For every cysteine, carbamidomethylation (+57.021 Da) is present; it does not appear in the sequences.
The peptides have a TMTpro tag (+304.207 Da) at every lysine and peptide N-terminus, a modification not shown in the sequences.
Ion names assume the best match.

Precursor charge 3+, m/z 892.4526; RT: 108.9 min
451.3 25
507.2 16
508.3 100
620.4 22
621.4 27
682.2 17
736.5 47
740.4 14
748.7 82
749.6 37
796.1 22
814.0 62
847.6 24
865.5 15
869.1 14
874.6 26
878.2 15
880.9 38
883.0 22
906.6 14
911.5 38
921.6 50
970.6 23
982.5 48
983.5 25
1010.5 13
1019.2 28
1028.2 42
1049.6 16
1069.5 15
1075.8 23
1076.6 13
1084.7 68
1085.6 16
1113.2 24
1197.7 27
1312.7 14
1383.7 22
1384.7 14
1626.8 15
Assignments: y1 (451.3) | y2 (508.3) | y3 (621.4) | y4 (736.5) | y6 (921.6) | y7 (1049.6) | y10^2 (682.2) | y13^2 (847.6) | y14^2 (883.0) | b2 (507.2) | b3 (620.4) | b6 (911.5) | b7 (982.5) | b8 (1069.5) | b9 (1197.7) | b10 (1312.7) | b11 (1383.7) | b13 (1626.8) | b13^2 (814.0) | b14^2 (878.2) | b15^2 (906.6) | b16^2 (970.6) | b17^2 (1028.2) | b18^2 (1084.7) | b19^2 (1113.2) | b14-H2O^2 (869.1) | b17-H2O^2 (1019.2) | b7 M+1 (983.5) | b11 M+1 (1384.7)
Assignment: DSLGAYASQDANEQGQDLGK
Certainty: 0.99
Alternatives: none in contention
Elemental formula: C100[13C]14H181N27[15N]4O42 | Mass error: +1.1 ppm | Share of listed intensity explained: 74% | Source protein: 182 kDa tankyrase-1-binding protein (TNKS1BP1, Q9C0C2) | Species: Homo sapiens | Observed mass: 2674.336 Da | Order taken from the database: D1-S2, G4-Y6, N12-E13

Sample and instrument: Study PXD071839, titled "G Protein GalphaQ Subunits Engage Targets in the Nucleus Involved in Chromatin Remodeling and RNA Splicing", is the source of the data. The sample is from Homo sapiens. Enzyme used for proteolysis: trypsin. Note that the data were acquired on Orbitrap Fusion with CID fragmentation. Fragment masses are of low resolution, good to about 0.5 m/z.